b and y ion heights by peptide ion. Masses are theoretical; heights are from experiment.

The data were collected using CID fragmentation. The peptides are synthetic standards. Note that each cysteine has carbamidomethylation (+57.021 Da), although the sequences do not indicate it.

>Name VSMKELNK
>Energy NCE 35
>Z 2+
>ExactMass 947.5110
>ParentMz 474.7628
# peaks
147.113 | 4 "y1"
187.108 | 8 "b2"
252.145 | 1 "y4^2+"
261.156 | 6 "y2"
288.147 | 1 "b5^2+"
316.192 | 2 "y5^2+"
318.148 | 1 "b3"
344.689 | 1 "b6^2+"
374.240 | 20 "y3"
381.713 | 40 "y6^2+"
401.710 | 1 "b7^2+"
425.229 | 100 "y7^2+"
446.243 | 10 "b4"
503.282 | 17 "y4"
575.286 | 9 "b5"
631.377 | 24 "y5"
688.370 | 8 "b6"
762.418 | 33 "y6"
802.413 | 14 "b7"
849.450 | 15 "y7"

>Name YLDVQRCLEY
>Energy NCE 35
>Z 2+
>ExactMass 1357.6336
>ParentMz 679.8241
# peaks
277.155 | 7 "b2"
311.124 | 5 "y2"
388.208 | 1 "b6^2+"
392.182 | 11 "b3"
424.208 | 1 "y3"
434.703 | 1 "y6^2+"
468.224 | 3 "b7^2+"
484.237 | 1 "y7^2+"
491.250 | 5 "b4"
524.766 | 11 "b8^2+"
541.750 | 1 "y8^2+"
584.238 | 4 "y4"
589.287 | 100 "b9^2+"
598.292 | 2 "y9^2+"
619.309 | 5 "b5"
740.340 | 11 "y5"
775.410 | 8 "b6"
868.398 | 14 "y6"
935.440 | 5 "b7"
967.467 | 7 "y7"
1048.524 | 32 "b8"
1082.494 | 21 "y8"
1177.567 | 10 "b9"
1195.578 | 1 "y9"

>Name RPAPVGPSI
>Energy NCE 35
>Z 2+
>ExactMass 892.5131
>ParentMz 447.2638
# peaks
132.102 | 5 "y1"
219.134 | 4 "y2"
254.161 | 59 "b2"
261.163 | 1 "b5^2+"
289.674 | 4 "b6^2+"
316.187 | 53 "y3"
325.198 | 36 "b3"
338.200 | 27 "b7^2+"
373.208 | 100 "y4"
381.716 | 72 "b8^2+"
422.251 | 3 "b4"
472.277 | 2 "y5"
521.319 | 97 "b5"
569.329 | 29 "y6"
578.341 | 96 "b6"
640.366 | 47 "y7"
675.394 | 1 "b7"
737.419 | 1 "y8"
762.426 | 41 "b8"

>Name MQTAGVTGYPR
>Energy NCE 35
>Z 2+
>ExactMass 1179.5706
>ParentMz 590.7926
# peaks
175.119 | 2 "y1"
260.106 | 36 "b2"
272.172 | 23 "y2"
297.156 | 1 "y5^2+"
346.690 | 1 "y6^2+"
361.154 | 15 "b3"
375.201 | 1 "y7^2+"
410.719 | 1 "y8^2+"
432.191 | 8 "b4"
435.235 | 12 "y3"
461.243 | 3 "y9^2+"
489.213 | 4 "b5"
492.257 | 25 "y4"
525.272 | 9 "y10^2+"
593.304 | 1 "y5"
689.329 | 8 "b7"
692.373 | 9 "y6"
746.350 | 5 "b8"
749.394 | 49 "y7"
820.431 | 33 "y8"
909.413 | 16 "b9"
921.479 | 100 "y9"
1006.466 | 1 "b10"
1049.537 | 2 "y10"